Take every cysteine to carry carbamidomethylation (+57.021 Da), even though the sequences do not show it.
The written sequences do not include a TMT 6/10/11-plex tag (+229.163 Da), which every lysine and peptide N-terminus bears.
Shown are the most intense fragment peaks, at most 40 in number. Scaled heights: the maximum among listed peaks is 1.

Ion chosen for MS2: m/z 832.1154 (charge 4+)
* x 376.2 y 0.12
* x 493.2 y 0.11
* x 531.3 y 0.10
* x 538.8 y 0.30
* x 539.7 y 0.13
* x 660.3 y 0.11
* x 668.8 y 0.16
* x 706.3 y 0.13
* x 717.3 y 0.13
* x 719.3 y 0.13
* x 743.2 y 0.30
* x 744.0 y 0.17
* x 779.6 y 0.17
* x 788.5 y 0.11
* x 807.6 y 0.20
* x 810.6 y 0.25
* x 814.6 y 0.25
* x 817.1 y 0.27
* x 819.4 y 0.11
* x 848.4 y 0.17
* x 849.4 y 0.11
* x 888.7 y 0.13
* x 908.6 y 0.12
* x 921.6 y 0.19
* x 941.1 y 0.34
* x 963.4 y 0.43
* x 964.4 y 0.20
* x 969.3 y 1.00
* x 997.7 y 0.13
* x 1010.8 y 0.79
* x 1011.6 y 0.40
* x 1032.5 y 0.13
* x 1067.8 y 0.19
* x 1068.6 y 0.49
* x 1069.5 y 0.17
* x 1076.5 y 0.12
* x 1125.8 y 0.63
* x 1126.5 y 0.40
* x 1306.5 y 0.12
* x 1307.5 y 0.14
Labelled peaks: 493.2 = y4; 706.3 = y6 +NV; 807.6 = y7 +T; 1068.6 = y10 +GGF; 743.2 = y14 2+; 888.7 = y17 2+ +SGF; 1010.8 = y19 2+ +PF; 1125.8 = y21 2+ +DD; 531.3 = b3 +N[+0.9840]GE; 660.3 = b4 +E; 717.3 = b5 +G; 848.4 = b6 +M; 963.4 = b7 +D; 1076.5 = b8 +I; 538.8 = b8 2+; 1306.5 = b10 +DD; 921.6 = b15 2+; 849.4 = b6 isotope; 964.4 = b7 isotope; 1069.5 = y10 isotope
Hits:
  N[+0.9840]GEEGMDIDDPFSGFPMGMGGFTNVNFGR	95%
Mods: deamidation on N1 | Chemical formula: C141[13C]4H210N35[15N]O48S3 | Theoretical neutral mass: 3324.4365 Da | Explained intensity: 51% | Measured neutral mass: 3324.432 Da | Residues whose order the peaks leave open: N1-E3, P11-F12, S13-F15, P16-M19, G20-F22, N24-V25, N26-R29

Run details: Species sampled: Homo sapiens. Conditions of this sample: fraction: 5. The proteins were cleaved with trypsin. Setup: Orbitrap Fusion Lumos, CID. Fragment m/z values are accurate only to about 0.5.